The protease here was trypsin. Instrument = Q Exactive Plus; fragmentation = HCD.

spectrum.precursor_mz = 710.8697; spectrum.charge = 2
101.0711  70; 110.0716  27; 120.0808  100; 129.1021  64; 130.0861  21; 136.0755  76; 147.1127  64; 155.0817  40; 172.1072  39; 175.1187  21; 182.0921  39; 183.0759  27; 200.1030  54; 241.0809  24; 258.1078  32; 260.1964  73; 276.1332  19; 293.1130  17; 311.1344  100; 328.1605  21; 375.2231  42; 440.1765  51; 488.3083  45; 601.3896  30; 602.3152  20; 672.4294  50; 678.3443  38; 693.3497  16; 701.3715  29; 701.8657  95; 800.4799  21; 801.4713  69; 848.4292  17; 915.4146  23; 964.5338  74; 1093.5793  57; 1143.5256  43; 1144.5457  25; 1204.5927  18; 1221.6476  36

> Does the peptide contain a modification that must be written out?
Yes, report deamidation on N10.

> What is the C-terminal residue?
That is lysine (K).

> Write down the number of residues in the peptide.
It contains 12 residues.

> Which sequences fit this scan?
QAQEYEALLN[Deamidated]IK - confident, 99%

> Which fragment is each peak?
  147.11 y1
  260.20 y2
  375.22 y3
  488.31 y4
  601.39 y5
  672.43 y6
  801.47 y7
  964.53 y8
  1093.58 y9
  200.10 b2
  328.16 b3
  129.10 y1-H2O
  130.09 y1-NH3
  602.32 y10-H2O++
  182.09 b2-H2O
  183.08 b2-NH3
  311.13 b3-NH3
  440.18 b4-NH3
  915.41 b8-H2O
  1143.53 b10-H2O
  101.07 a1
  172.11 a2
  701.87 parent-H2O++
  258.11 int. QE
  293.11 int. EY
  136.08 imm(Y)

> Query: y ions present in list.
y1, y2, y3, y4, y5, y6, y7, y8 and y9.